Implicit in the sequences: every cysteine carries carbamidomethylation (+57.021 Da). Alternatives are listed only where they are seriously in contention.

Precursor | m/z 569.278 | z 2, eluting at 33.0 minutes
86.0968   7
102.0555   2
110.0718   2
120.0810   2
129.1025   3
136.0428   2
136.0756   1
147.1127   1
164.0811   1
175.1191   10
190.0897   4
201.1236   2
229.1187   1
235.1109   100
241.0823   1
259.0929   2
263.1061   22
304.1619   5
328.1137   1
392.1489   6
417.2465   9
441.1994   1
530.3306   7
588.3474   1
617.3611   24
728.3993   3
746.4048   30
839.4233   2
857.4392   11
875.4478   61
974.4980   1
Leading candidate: M(diox)VEESLLER
P(correct): 85%
Not ruled out: nothing close
Mods: dioxidation on M1 | Monoisotopic mass: 1136.5383 Da | Protein match: NADH-cytochrome b5 reductase (SMACR_08879, A0A8S9A0G8) | Organism: Sordaria macrospora | Measured neutral mass: 1136.541 Da | Residues the ladder does not order: M1-V2
Identified fragments: y1 = 175.1191 | y2 = 304.1619 | y3 = 417.2465 | y4 = 530.3306 | y5 = 617.3611 | y6 = 746.4048 | y7 = 875.4478 | b2 = 263.1061 | b3 = 392.1489 | y6-18 = 728.3993 | y7-18 = 857.4392 | a1 = 136.0428 | a2 = 235.1109 | internal SL = 201.1236 | internal VE = 229.1187 | internal EE-18 = 241.0823 | internal EE = 259.0929 | imm(L/I) = 86.0968 | imm(E) = 102.0555

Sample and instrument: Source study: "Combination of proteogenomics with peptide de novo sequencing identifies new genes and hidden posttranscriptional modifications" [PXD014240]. The biological source of the sample is Sordaria macrospora. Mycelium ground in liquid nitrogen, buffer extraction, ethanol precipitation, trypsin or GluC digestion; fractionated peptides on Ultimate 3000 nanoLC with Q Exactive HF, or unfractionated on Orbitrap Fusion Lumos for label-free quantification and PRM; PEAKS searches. The sample: strain: R19027 (wild type); genotype: wild type; genome: PRJNA391581; material: mycelium; time: 7 days; medium: BMM liquid medium; method: trypsin digestion, pH 8. Protease used: trypsin.